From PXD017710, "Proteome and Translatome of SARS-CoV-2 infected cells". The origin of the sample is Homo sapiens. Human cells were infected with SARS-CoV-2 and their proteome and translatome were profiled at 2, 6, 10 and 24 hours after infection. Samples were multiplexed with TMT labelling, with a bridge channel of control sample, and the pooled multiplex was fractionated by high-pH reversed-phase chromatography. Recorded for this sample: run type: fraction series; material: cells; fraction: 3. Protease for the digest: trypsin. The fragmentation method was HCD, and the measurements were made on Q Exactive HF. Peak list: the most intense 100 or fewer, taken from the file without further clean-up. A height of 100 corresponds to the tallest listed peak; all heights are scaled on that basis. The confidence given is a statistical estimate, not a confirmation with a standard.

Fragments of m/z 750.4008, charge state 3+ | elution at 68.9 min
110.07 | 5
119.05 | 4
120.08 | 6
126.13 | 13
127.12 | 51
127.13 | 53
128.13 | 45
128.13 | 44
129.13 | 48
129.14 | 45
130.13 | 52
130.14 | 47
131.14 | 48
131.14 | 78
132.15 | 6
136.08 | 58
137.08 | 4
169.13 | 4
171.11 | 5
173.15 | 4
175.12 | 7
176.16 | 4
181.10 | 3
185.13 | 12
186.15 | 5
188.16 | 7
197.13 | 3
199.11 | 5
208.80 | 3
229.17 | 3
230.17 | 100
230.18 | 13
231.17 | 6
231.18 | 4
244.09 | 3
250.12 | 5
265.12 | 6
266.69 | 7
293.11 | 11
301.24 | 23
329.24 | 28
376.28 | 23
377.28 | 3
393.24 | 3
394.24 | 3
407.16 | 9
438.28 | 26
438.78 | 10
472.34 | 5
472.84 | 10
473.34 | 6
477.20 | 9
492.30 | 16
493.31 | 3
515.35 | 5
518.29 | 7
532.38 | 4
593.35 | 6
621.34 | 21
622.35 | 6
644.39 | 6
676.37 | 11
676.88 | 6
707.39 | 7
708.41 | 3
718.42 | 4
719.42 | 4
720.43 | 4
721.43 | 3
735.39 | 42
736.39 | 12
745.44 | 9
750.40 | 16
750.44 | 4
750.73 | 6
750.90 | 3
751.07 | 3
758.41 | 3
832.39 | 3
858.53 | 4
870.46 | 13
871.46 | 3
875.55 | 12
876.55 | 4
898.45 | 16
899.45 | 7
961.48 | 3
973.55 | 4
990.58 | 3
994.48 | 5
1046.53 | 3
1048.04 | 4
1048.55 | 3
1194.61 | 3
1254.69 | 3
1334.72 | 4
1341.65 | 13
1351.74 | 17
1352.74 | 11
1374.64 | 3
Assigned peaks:
376.28 → y_1+
532.38 → y_2+
266.69 → y_2++
875.55 → y_5+
438.28 → y_5++
990.58 → y_6+
1254.69 → y_8+
1351.74 → y_9+
676.37 → y_9++
329.24 → b_1+
492.30 → b_2+
621.34 → b_3+
735.39 → b_4+
898.45 → b_5+
1374.64 → b_9+
515.35 → y_2-NH3+
644.39 → y_3-NH3+
745.44 → y_4-NH3+
858.53 → y_5-NH3+
973.55 → y_6-NH3+
1334.72 → y_9-NH3+
301.24 → a_1+
593.35 → a_3+
707.39 → a_4+
870.46 → a_5+
750.40 → precursor+++
171.11 → internal PT-CO
181.10 → internal PT-H2O
199.11 → internal PT
244.09 → internal EN
265.12 → internal TY
293.11 → internal YE
407.16 → internal YEN
477.20 → internal PTYD
136.08 → imm(Y)
230.17 → whole tag
126.13 → tag reporter
127.12 → tag reporter
127.13 → tag reporter
128.13 → tag reporter
128.13 → tag reporter
129.13 → tag reporter
129.14 → tag reporter
130.13 → tag reporter
130.14 → tag reporter
131.14 → tag reporter
131.14 → tag reporter
132.15 → tag reporter 13C
137.08 → imm(Y) 13C
231.17 → whole tag 13C
377.28 → y_1+ 13C
438.78 → y_5++ 13C
493.31 → b_2+ 13C
622.35 → b_3+ 13C
676.88 → y_9++ 13C
736.39 → b_4+ 13C
750.73 → precursor+++ 13C
751.07 → precursor+++ 13C2
871.46 → a_5+ 13C
876.55 → y_5+ 13C
899.45 → b_5+ 13C
1352.74 → y_9+ 13C
Shortlist:
- [TMT6plex]-VYENYPTYDLTERK[TMT6plex] | 0.99
Modified residues: a TMT 6/10/11-plex tag on the N-terminus and a TMT 6/10/11-plex tag on K14; Calculated monoisotopic mass: 2248.1781 Da; Precursor mass error: +1.1 ppm; Intensity explained: 86%; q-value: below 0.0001; Protein: Protein DEK (DEK, P35659); Position in protein: 350-363; Protein's organism: Homo sapiens; Neutral mass: 2248.181 Da